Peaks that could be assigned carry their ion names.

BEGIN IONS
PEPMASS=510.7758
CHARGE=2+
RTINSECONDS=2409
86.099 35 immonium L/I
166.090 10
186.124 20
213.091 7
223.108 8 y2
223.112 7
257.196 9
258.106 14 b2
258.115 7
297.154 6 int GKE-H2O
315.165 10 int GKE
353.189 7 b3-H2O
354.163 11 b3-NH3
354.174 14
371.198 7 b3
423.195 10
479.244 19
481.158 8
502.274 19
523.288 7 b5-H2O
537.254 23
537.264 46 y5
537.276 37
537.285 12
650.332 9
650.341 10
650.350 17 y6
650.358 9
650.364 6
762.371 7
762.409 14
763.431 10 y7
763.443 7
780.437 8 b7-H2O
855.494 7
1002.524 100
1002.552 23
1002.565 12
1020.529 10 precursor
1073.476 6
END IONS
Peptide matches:
1. QELLGKEGF - 99%
Modifications: none
Protein match: Small ribosomal subunit protein mS29 (DAP3, P51398)
Location: 326-334
Protein's organism: Homo sapiens

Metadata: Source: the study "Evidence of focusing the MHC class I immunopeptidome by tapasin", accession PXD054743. The sample was sourced from Homo sapiens. The sample: strain: LCL 721.220; material: B-lymphoblast cell line; genotype: HLA-B*44:02 with tapasin; extract: MHC class I immunoaffinity purified peptides, acid eluted; fraction: 7. The samples were not digested with a protease. Measured on TripleTOF 5600.